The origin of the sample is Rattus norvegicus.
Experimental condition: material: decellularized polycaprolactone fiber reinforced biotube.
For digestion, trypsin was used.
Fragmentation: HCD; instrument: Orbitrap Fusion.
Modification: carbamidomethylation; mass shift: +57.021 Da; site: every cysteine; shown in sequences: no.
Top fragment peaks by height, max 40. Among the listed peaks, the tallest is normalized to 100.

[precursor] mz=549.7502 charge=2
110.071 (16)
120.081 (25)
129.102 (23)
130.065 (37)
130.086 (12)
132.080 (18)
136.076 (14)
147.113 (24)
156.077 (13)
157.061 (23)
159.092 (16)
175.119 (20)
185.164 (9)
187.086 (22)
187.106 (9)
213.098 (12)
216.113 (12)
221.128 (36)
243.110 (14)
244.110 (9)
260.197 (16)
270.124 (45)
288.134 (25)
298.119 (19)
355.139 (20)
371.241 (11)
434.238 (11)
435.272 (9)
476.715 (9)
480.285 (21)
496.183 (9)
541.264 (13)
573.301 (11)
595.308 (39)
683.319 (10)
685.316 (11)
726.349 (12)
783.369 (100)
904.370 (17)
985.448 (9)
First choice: EWGMDGYIK (confidence 99%)
Mods: none | Precursor error: +0.6 ppm | Share of listed intensity explained: 48% | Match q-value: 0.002 | From protein: Procathepsin L (Ctsl, P07154) | Location: 305-313 | Species: Rattus norvegicus
Annotation: 147.113 = y1 | 260.197 = y2 | 480.285 = y4 | 595.308 = y5 | 726.349 = y6 | 783.369 = y7 | 129.102 = y1-H2O | 130.086 = y1-NH3 | 476.715 = y8-NH3++ | 298.119 = b2-H2O | 355.139 = b3-H2O | 288.134 = a2 | 216.113 = int(WG-CO) | 244.110 = int(WG) | 136.076 = immonium Y | 159.092 = immonium W